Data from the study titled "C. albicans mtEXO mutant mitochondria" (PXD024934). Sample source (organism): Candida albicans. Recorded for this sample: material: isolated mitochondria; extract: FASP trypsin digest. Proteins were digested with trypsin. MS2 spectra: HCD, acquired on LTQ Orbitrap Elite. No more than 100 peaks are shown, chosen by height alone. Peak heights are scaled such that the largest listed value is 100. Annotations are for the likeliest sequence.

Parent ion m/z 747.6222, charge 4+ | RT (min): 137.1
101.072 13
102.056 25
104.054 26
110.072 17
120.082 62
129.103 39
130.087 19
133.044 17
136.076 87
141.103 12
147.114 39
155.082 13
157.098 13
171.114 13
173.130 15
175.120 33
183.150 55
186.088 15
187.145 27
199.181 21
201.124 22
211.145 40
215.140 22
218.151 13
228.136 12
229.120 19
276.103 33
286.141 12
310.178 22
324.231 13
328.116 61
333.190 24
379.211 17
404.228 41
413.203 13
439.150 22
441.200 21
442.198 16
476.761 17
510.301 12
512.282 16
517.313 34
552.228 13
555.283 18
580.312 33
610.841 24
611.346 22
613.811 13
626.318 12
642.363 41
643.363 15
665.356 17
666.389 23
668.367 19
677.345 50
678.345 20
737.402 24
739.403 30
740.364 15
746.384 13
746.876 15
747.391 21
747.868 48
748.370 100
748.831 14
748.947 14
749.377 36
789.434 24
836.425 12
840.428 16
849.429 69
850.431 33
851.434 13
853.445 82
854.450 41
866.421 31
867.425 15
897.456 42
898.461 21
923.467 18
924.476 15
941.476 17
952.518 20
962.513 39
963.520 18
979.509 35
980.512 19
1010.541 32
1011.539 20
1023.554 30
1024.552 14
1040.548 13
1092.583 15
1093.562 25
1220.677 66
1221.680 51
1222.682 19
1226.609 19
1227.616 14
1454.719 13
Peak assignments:
y1 175.120
y3 333.190
y4 404.228
y5 517.313
y6 677.345
y8 849.429
y9 962.513
y10 1093.562
b2 201.124
b5 580.312
b7 840.428
b8 941.476
b9 1040.548
b11 1226.609
b11 2+ 613.811
b13 1454.719
b8-H2O 923.467
a2 173.130
int(VEG) 286.141
int(PDD) 328.116
int(VEPD) 441.200
imm E 102.056
imm M 104.054
imm H 110.072
imm C(cam) 133.044
imm Y 136.076
y6 M+1 678.345
y8 M+1 850.431
y8 M+2 851.434
b8-H2O M+1 924.476
y9 M+1 963.520
b11 M+1 1227.616
Putative peptide: LSLHEPYTVEGVEPDDLMLTAC[+57.0215]LAASR 0.99
Calculated monoisotopic mass: 2986.4416 Da
Error: +6.0 ppm
Bonds covered: 15 of 26
Observed mass: 2986.460 Da
Residues the ladder does not order: L1-S2, L3-E5, P6-Y7, E10-G11, V12-E13, P14-L17, T20-A21, A25-S26